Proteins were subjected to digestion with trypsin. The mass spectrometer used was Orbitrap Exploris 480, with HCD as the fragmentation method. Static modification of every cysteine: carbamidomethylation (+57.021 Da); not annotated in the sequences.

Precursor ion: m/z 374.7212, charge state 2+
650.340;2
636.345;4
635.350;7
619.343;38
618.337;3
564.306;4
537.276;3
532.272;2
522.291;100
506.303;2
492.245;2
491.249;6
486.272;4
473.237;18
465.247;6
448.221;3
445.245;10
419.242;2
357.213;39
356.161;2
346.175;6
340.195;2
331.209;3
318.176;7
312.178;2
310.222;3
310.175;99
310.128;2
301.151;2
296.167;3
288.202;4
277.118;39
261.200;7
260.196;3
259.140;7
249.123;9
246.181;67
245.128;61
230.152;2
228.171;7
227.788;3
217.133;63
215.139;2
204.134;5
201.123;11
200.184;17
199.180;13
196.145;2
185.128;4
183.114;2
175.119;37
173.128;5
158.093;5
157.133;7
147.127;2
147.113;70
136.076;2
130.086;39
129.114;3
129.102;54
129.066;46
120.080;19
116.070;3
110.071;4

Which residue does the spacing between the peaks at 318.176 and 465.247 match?
The observed gap, 147.071, agrees with the residue mass of phenylalanine (F), 147.068.

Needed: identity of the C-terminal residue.
Lysine, K.

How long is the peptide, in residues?
Residues: 7.

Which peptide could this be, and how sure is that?
IAVFNGK, probability 99%

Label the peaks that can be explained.
120.080 [imm(F)], 129.102 [y1-H2O+], 130.086 [y1-NH3+], 147.113 [y1+], 157.133 [a2+], 185.128 [b2+], 204.134 [y2+], 301.151 [y3-NH3+], 318.176 [y3+], 448.221 [y4-NH3+], 465.247 [y4+], 635.350 [y6+]

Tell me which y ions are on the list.
y1, y2, y3, y4 and y6.

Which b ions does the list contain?
b2.